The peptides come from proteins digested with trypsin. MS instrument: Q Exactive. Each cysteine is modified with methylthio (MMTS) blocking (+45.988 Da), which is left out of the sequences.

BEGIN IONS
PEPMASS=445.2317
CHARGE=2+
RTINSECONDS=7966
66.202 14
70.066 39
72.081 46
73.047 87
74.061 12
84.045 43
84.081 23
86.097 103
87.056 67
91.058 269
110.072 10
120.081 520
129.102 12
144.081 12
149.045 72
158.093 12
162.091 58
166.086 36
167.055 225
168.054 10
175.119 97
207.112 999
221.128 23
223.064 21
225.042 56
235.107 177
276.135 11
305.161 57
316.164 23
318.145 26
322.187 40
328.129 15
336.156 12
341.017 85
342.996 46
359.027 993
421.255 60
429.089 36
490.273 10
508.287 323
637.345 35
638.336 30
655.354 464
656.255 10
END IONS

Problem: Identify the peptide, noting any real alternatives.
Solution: SFFSVFR
Certainty: 99%
Runners-up: none close

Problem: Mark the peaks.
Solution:
mz,ion
72.081,immonium V
120.081,immonium F
158.093,y1-NH3
175.119,y1
207.112,a2
235.107,b2
305.161,y2-NH3
322.187,y2
421.255,y3
490.273,y4-H2O
508.287,y4
637.345,y5-H2O
655.354,y5

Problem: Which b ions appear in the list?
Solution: b2.

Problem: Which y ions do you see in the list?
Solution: y1, y2, y3, y4 and y5.

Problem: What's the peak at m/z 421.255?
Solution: What appears at m/z 421.255 is y3, namely the last 3 residues (VFR), charge 1+.

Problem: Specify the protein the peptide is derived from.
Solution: Serine/threonine-protein kinase AKL1 (AKL1, P38080), residues 1099 to 1105.